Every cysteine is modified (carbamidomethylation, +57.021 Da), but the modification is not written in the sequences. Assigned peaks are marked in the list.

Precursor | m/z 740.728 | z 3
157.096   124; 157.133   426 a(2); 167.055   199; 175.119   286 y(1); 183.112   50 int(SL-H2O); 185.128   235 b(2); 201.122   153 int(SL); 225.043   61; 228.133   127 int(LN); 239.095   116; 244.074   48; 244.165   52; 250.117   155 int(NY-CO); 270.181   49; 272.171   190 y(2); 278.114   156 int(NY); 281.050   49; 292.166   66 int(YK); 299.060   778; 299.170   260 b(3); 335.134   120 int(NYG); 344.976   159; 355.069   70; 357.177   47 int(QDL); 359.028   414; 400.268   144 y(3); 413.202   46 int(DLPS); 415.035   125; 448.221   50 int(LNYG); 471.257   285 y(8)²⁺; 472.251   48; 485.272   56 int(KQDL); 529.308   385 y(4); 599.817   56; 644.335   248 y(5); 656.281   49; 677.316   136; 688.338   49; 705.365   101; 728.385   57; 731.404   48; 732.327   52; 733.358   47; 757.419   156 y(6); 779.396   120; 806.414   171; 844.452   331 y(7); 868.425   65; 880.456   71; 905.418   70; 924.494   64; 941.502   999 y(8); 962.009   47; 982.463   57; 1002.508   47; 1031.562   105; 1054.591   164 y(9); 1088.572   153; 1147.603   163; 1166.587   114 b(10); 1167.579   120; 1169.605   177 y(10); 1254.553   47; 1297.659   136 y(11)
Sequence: ALNYGIYKQDLPSLDEKPR (99%)
Elemental formula: C100H158N26O31
Theoretical neutral mass: 2219.1586 Da
Protein: Heat shock protein 105 kDa (HSPH1, Q92598)
Position in protein: 178-196
Measured neutral mass: 2219.162 Da
Residues the ladder does not order: A1-L2, Y4-K8

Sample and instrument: The sample material stems from Homo sapiens. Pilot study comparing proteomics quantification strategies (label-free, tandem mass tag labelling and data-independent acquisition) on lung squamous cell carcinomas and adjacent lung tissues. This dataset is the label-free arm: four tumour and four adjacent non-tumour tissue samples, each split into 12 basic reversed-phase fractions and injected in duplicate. Fragmentation used: HCD.